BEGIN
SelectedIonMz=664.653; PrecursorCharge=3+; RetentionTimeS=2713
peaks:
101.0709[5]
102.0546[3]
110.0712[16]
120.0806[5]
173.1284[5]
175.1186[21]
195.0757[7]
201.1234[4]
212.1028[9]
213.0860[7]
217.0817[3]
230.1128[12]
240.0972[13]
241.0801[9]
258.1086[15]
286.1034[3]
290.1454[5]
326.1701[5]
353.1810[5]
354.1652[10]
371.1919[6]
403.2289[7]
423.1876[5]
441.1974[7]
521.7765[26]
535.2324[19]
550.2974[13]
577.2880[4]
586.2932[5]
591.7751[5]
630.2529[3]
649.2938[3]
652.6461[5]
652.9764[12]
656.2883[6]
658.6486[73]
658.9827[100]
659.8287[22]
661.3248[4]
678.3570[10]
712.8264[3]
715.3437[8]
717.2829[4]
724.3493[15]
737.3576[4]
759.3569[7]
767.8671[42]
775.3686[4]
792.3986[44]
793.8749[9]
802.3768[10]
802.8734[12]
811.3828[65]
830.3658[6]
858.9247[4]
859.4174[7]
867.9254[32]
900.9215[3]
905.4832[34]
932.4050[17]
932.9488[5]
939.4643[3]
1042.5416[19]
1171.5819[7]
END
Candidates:
1) QELSSEFEHLNQFLDR (99%)
Mods: none; Chemical formula: C87H130N24O30; Calculated monoisotopic mass: 1990.9385 Da; Order not shown by the fragments: Q1-E2
Assigned peaks:
101.0709 a1
102.0546 imm. E
110.0712 imm. H
120.0806 imm. F
173.1284 int(LS-CO)
175.1186 y1
201.1234 int(LS)
217.0817 int(SE)
230.1128 a2
240.0972 b2-H2O
241.0801 b2-NH3
258.1086 b2
290.1454 y2
353.1810 b3-H2O
354.1652 b3-NH3
371.1919 b3
403.2289 y3
441.1974 b4-NH3
521.7765 y8^2
535.2324 b9-H2O^2
550.2974 y4
577.2880 y9-H2O^2
586.2932 y9^2
591.7751 b10-H2O^2
649.2938 b11-NH3^2
656.2883 b6-H2O
658.6486 precursor-H2O^3
658.9827 precursor-NH3^3
659.8287 y10^2
661.3248 y5-NH3
678.3570 y5
712.8264 b12-H2O^2
715.3437 y11-H2O^2
724.3493 y11^2
759.3569 y12-NH3^2
767.8671 y12^2
775.3686 y6-NH3
792.3986 y6
802.3768 y13-H2O^2
802.8734 y13-NH3^2
811.3828 y13^2
858.9247 y14-H2O^2
859.4174 y14-NH3^2
867.9254 y14^2
905.4832 y7
932.4050 b8-H2O
1042.5416 y8
1171.5819 y9

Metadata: Sample conditions: run type: standard; material: synthetic tryptic peptide pool. Spectra from Orbitrap Fusion ETD, fragmentation method HCD. Material: synthetic peptides.